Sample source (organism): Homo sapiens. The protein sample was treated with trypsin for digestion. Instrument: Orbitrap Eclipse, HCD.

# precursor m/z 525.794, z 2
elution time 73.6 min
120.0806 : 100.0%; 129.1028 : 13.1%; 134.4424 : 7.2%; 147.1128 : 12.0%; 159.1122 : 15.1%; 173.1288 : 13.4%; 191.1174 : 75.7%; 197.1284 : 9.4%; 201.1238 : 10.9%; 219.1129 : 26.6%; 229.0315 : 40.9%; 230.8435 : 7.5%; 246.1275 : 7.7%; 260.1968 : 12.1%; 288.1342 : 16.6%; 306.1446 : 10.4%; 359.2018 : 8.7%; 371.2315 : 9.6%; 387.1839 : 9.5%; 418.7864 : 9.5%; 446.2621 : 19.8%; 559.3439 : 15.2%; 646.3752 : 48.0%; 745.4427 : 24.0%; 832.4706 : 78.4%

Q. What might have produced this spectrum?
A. AFSVSLGELK
Assignment confidence: confident

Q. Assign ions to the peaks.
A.
* 147.1128 = y1
* 260.1968 = y2
* 446.2621 = y4
* 559.3439 = y5
* 646.3752 = y6
* 745.4427 = y7
* 832.4706 = y8
* 219.1129 = b2
* 306.1446 = b3
* 129.1028 = y1-H2O
* 371.2315 = y3-H2O
* 288.1342 = b3-H2O
* 191.1174 = a2
* 173.1288 = int SL-CO
* 201.1238 = int SL
* 387.1839 = int SLGE
* 120.0806 = immonium F

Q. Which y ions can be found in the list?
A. y1, y2, y4, y5, y6, y7 and y8.